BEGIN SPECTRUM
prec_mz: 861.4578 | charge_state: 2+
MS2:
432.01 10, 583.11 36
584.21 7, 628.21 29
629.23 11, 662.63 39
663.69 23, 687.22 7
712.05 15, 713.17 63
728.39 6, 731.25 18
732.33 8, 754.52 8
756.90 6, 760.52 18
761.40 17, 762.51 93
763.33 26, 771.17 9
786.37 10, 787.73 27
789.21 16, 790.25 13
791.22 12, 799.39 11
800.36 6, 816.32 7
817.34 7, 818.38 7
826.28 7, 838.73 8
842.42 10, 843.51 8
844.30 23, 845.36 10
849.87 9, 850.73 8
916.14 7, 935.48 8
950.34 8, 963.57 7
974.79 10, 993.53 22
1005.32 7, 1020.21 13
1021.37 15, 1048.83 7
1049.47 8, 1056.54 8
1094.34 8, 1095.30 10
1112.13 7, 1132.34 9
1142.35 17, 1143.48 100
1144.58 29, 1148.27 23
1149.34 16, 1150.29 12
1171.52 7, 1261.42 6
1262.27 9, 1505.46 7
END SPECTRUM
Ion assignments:
628.21	y6
1020.21	y9 +DNY
1148.27	y10 +Q
1261.42	y11 +L
731.25	y13^2+ +SL
787.73	y14^2+ +I
817.34	b7
1094.34	b9 +NY
799.39	b7-18
789.21	a7
629.23	y6 isotope
1149.34	y10 isotope
Suggested sequence: FISLLQDNYPELAAK
Reliability: 90%
Molecular formula: C80H124N18O24
Monoisotopic mass: 1720.9036 Da
Error: -1.5 ppm
Taxon: Ceratopteris richardii
Measured neutral mass: 1720.901 Da
Order not fixed by the main ion series: S3-L4, N8-Y9, P10-K15

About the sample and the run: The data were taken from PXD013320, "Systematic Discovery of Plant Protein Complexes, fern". Biological source: Ceratopteris richardii. The sample: run type: fraction series; material: frond extract; extract: native extract, size exclusion chromatography. Digestion: trypsin. Mass spectrometer: Orbitrap Fusion. Fragment m/z values are accurate only to about 0.5.